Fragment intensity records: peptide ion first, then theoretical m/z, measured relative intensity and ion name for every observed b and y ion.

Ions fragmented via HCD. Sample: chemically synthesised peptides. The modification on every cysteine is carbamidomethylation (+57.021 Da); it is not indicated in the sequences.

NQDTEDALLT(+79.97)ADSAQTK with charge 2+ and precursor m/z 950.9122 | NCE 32
147.113 33 y1
243.109 81 b2
248.160 23 y2
358.136 63 b3
534.288 100 y5
649.315 51 y6
703.253 26 b6
720.352 68 y7
774.290 21 b7
1014.450 32 y9
1127.534 41 y10
1313.599 29 y12

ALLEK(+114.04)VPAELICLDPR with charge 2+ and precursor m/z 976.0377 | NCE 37
175.119 8 y1
185.128 7 b2
272.172 100 y2
298.213 4 b3
427.255 3 b4
660.313 1 y5
669.393 3 b5
768.461 2 b6
886.482 2 y7
1183.614 28 y10
1282.682 5 y11

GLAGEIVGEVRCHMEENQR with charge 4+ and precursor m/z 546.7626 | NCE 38
171.113 32 b2
175.119 19 y1
242.150 5 b3
303.178 4 y2
417.220 11 y3
472.206 2 y7++
541.298 2 b6
546.263 13 y4
548.584 5 y13+++
630.272 4 y9++
675.306 11 y5
679.806 37 y10++
744.328 9 y11++
772.838 100 y12++
806.346 10 y6
822.372 95 y13++
878.914 26 y14++
943.405 9 y7
971.947 6 y16++
1103.436 5 y8

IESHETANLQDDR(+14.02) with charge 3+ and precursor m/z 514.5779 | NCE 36
189.135 68 y1
243.134 11 b2
304.162 100 y2
419.188 79 y3
441.701 4 b8++
467.225 13 b4
547.247 87 y4
596.267 21 b5
660.331 37 y5
697.315 17 b6
768.352 25 b7
774.374 15 y6
845.411 10 y7
882.395 49 b8
946.459 5 y8
995.479 5 b9
1075.501 4 y9

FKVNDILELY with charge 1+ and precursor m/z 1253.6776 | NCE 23
489.282 1 b4
537.292 1 y4
604.309 7 b5
717.393 21 b6
830.477 24 b7
879.446 3 y7
959.520 47 b8
978.514 2 y8
1072.604 100 b9

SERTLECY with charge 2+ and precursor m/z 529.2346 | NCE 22
182.081 62 y1
217.082 6 b2
342.112 83 y2
358.682 9 b6++
373.183 8 b3
438.698 58 b7++
471.154 10 y3
474.231 4 b4
584.238 1 y4
587.315 30 b5
685.286 3 y5
716.357 100 b6
841.387 8 y6
876.388 59 b7